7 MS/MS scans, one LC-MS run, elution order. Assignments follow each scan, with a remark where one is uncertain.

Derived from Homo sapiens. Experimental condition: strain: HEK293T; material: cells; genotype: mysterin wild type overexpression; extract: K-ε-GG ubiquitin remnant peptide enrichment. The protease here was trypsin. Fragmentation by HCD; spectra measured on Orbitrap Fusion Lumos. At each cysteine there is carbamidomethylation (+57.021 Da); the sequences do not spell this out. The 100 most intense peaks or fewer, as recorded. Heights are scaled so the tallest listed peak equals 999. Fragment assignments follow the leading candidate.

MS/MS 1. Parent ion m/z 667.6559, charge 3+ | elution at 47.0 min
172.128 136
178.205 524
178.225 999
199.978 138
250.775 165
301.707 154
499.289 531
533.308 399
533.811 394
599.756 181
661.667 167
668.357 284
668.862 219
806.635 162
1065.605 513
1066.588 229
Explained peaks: {"499.29": "y5", "1065.61": "y9", "533.31": "y9^2", "533.81": "y9^2 isotope"}
Interpretation: CTVCNEATPIK[GG]NPPTGK (prob. 60%)

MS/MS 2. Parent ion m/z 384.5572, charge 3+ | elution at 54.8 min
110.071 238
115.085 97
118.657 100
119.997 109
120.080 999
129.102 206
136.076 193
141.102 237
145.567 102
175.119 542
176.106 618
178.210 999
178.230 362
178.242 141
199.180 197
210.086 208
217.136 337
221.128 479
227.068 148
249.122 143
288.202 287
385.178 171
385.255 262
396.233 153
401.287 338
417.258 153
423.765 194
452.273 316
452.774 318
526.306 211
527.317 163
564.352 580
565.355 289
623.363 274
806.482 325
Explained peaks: {"175.12": "y1 +R", "288.20": "y2 +L", "401.29": "y3 +I", "564.35": "y4 +Y", "806.48": "y5 +K[GG]", "452.27": "y6^2 +P", "249.12": "b2 +FT", "221.13": "a2", "120.08": "immonium F", "136.08": "immonium Y", "452.77": "y6^2 isotope", "565.36": "y4 isotope"}
Interpretation: FTPK[GG]YILR (prob. 99%)
Formula: C55H86N14O13; Mass error: -0.1 ppm; Explained intensity: 46%; From protein: Lamin-B2 (LMNB2, Q03252); Protein's organism: Homo sapiens; Order not shown by the fragments: F1-T2

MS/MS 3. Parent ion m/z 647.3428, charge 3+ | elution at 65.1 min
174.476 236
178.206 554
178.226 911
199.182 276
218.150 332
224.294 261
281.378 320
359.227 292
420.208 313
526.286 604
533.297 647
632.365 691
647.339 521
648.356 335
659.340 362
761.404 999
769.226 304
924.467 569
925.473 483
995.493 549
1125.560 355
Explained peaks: {"218.15": "y2 +AK", "420.21": "y4 +SD", "533.30": "y5 +L", "632.37": "y6 +V", "761.40": "y7 +E", "924.47": "y8 +Y", "647.34": "parent^3", "925.47": "y8 isotope"}
Interpretation: K[GG]FKQVAEAYEVLSDAK (prob. 70%) or KFK[GG]QVAEAYEVLSDAK (prob. 20%)
From protein: DnaJ homolog subfamily B member 6 (DNAJB6, O75190); Protein's organism: Homo sapiens

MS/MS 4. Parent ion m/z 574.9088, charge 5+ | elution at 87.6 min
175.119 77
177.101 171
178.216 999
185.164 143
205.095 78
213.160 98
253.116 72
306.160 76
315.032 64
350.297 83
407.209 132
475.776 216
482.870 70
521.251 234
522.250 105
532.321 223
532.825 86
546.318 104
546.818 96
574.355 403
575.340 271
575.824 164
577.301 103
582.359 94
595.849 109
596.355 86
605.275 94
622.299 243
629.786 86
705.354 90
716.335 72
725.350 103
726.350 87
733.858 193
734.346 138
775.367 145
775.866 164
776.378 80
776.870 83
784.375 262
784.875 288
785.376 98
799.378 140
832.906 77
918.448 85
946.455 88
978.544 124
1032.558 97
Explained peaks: {"175.12": "y1 +R", "306.16": "y2 +M", "407.21": "y3 +T", "521.25": "y4 +N", "622.30": "y5 +T", "733.86": "y13^2", "784.38": "y14^2 +T", "205.10": "b2 +GF", "978.54": "b9", "546.32": "b10^2 +I", "595.85": "b11^2 +V", "605.28": "y5-NH3", "775.37": "y14-H2O^2", "775.87": "y14-NH3^2", "177.10": "a2", "185.16": "int. VI-CO", "213.16": "int. VI", "522.25": "y4 isotope", "546.82": "b10^2 isotope", "596.36": "b11^2 isotope", "784.88": "y14^2 isotope", "785.38": "y14^2 2nd isotope"}
Interpretation: GFFKKGDVVIVLTGWRPGSGFTNTMR (prob. 90%)
Formula: C132H204N36O34S; Mass error: +0.5 ppm; Explained intensity: 43%; From protein: Pyruvate kinase PKM (PKM, P14618); Protein's organism: Homo sapiens; Order not shown by the fragments: G1-F2, F3-V9, G14-F21

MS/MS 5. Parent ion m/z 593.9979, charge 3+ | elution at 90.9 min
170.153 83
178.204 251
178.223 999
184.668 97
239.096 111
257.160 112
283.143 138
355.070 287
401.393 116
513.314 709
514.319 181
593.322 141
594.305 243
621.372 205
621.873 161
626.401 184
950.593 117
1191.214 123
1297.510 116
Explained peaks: {"513.31": "y4", "257.16": "y4^2", "626.40": "y5 +L", "621.37": "y9^2", "283.14": "a2", "514.32": "y4 isotope", "621.87": "y9^2 isotope"}
Interpretation: FYIDPYK[GG]LLPLQR (prob. 90%)
Formula: C86H130N20O21; Mass error: -0.0 ppm; Explained intensity: 39%; From protein: H/ACA ribonucleoprotein complex subunit 1 (GAR1, Q9NY12); Protein's organism: Homo sapiens; Order not shown by the fragments: F1-D4, P5-L8, P10-R13

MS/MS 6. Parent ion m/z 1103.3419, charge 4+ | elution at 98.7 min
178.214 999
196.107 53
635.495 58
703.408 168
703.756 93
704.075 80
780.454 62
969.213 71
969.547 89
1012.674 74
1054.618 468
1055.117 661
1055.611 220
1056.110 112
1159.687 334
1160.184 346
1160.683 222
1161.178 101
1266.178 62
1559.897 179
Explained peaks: {"1559.90": "y14", "780.45": "y14^2", "1054.62": "y19^2", "703.41": "y19^3", "1159.69": "y21^2 +PL", "969.21": "y27^3", "969.55": "y27^3 isotope", "1055.12": "y19^2 isotope", "1055.61": "y19^2 2nd isotope", "1056.11": "y19^2 3rd isotope", "1160.18": "y21^2 isotope", "1160.68": "y21^2 2nd isotope", "1161.18": "y21^2 3rd isotope"}
Interpretation: QVDK[GG]LSSSFGNLDPFGTGQPLPPLQIPQQTAQHSIVLPLK (prob. 60%)

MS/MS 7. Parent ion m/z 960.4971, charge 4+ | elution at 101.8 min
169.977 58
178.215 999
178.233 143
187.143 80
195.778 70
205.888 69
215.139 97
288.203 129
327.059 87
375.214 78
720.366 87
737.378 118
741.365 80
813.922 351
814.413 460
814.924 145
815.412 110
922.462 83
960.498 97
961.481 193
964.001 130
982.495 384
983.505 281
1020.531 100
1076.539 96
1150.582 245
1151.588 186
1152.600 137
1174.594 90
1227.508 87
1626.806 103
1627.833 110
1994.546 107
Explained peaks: {"288.20": "y2 +LR", "814.41": "y7", "982.50": "y9 +PA", "1150.58": "y11 +PA", "1626.81": "y16", "813.92": "y16^2", "215.14": "b2 +TL", "187.14": "a2", "960.50": "parent^4", "815.41": "y7 isotope", "983.51": "y9 isotope", "1151.59": "y11 isotope", "1152.60": "y11 2nd isotope"}
Interpretation: TLLEGPDPAELLLMGSYLGK[GG]PGPPQPAPAPEGQDLR (prob. 60%)